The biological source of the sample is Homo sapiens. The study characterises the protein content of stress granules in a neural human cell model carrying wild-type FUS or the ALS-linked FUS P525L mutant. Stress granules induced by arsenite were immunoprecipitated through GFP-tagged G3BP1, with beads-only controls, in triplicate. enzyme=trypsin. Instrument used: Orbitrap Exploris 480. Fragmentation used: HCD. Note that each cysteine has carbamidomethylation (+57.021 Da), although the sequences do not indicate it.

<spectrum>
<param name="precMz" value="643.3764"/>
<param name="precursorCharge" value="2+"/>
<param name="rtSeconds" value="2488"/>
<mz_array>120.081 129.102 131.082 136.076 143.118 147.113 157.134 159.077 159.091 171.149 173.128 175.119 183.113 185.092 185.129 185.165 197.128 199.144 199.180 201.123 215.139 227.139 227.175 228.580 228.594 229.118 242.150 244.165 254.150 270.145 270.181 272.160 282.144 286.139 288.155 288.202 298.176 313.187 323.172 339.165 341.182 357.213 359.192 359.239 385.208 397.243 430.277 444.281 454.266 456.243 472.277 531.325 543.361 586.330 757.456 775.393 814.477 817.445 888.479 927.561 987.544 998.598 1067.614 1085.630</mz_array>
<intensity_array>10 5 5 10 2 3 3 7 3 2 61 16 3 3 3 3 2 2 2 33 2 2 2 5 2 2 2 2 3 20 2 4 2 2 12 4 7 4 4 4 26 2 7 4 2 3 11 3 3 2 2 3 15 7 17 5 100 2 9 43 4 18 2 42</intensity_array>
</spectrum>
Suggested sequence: SLSALGDVIAALR (0.99)
Mods: none
Chemical formula: C56H100N16O18
Precursor mass error: -1.5 ppm
Bonds covered: 10 of 12
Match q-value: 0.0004
Observed mass: 1284.738 Da
Peaks accounted for: 131.082 is SA-28 internal; 157.134 is AL-28 internal; 159.077 is SA internal; 173.128 is a2; 175.119 is y1; 183.113 is b2-18; 185.129 is AL internal; 201.123 is b2; 242.150 is ALG internal; 254.150 is LSA-18 internal; 270.145 is b3-18; 272.160 is LSA internal; 286.139 is LGD internal; 288.155 is b3; 288.202 is y2; 341.182 is b4-18; 359.192 is b4; 359.239 is y3; 385.208 is LGDV internal; 430.277 is y4; 444.281 is a5; 454.266 is b5-18; 472.277 is b5; 543.361 is y5; 757.456 is y7; 814.477 is y8; 927.561 is y9; 998.598 is y10; 1067.614 is y11-18; 1085.630 is y11